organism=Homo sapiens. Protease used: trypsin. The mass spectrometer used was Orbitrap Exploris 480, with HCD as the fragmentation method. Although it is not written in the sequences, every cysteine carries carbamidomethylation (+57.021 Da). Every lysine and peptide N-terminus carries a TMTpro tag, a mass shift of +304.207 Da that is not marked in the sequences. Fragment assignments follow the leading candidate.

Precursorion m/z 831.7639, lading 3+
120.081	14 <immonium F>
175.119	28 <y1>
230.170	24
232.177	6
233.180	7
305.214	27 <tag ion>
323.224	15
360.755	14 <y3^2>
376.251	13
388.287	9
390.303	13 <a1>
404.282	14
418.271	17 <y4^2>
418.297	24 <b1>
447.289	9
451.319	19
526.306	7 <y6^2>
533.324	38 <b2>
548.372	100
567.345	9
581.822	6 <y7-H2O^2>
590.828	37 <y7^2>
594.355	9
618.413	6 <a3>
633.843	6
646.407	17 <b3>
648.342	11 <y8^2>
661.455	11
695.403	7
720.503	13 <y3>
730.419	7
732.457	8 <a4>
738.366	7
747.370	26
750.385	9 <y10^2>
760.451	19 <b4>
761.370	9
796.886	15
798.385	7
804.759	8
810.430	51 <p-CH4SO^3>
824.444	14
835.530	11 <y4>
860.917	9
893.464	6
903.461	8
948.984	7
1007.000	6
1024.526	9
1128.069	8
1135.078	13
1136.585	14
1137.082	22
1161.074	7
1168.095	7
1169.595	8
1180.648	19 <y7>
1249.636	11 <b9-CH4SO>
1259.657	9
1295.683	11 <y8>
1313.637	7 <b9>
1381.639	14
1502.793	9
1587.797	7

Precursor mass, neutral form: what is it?
2492.270 Da, the result of (m/z minus 1.00728) times 3.

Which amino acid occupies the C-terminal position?
Residue: arginine (R).

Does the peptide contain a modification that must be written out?
Yes. Reportable: oxidation on M5 and deamidation on N9.

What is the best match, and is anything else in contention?
  IDINM[+15.9949]SGFN[+0.9840]ETDDLKR | high

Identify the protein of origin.
Plastin-3 (PLS3, P13797), residues 321 to 336.

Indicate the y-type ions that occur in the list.
y1, y3, y4, y6, y7, y8 and y10.